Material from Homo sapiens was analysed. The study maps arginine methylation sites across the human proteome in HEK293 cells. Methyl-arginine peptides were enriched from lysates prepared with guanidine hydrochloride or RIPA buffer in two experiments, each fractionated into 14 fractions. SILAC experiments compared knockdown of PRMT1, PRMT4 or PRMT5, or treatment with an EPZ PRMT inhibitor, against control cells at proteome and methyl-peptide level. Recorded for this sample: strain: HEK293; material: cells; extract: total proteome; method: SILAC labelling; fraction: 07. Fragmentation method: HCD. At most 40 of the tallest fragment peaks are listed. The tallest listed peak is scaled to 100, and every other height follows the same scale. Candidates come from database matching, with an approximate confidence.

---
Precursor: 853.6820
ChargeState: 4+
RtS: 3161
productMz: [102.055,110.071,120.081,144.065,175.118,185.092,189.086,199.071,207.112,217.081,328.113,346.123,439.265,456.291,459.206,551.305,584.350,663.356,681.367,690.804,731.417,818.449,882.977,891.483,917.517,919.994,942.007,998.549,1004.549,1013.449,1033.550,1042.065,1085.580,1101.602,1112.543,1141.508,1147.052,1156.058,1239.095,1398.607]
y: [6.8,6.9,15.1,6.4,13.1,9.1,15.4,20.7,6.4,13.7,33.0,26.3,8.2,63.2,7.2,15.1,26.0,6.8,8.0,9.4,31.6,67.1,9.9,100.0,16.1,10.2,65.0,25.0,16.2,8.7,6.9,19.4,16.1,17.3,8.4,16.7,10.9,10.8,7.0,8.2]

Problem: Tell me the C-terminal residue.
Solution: Residue: arginine (R).

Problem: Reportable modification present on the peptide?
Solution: No reportable modification.

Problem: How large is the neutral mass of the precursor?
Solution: Mass (neutral) 3410.699 Da, computed as (m/z − 1.00728) × 4.

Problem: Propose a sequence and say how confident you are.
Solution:
- DTELGSTHTAGATSSLTPSRGPVSPSVSFQPLAR (firm, 99%)

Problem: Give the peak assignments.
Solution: 102.055: Imm-E, 110.071: Imm-H, 120.081: Imm-F, 175.118: y1, 185.092: internal-PS, 189.086: a2, 199.071: b2-H2O, 217.081: b2, 328.113: b3-H2O, 346.123: b3, 439.265: y4-NH3, 456.291: y4, 459.206: b4, 551.305: y10++, 584.350: y5, 731.417: y6, 818.449: y7, 882.977: y17-NH3++, 891.483: y17++, 917.517: y8, 942.007: y18++, 998.549: y19++, 1004.549: y9, 1013.449: b10, 1033.550: y20-NH3++, 1042.065: y20++, 1085.580: y21++, 1101.602: y10, 1112.543: b23++, 1141.508: b12, 1147.052: b24-H2O++, 1156.058: b24++, 1239.095: b26-H2O++, 1398.607: b15-H2O

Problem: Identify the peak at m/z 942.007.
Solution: Peak m/z 942.007 -> y18++: the last 18 residues (TPSRGPVSPSVSFQPLAR), charge 2+.

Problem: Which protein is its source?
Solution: Mitochondrial antiviral-signaling protein (MAVS, Q7Z434), residues 199 to 232.

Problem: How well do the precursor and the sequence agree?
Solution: The theoretical value, m/z 853.6839, yields a relative error of -2.3 ppm.

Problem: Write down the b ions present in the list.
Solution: b2, b3, b4, b10, b12, b23 and b24.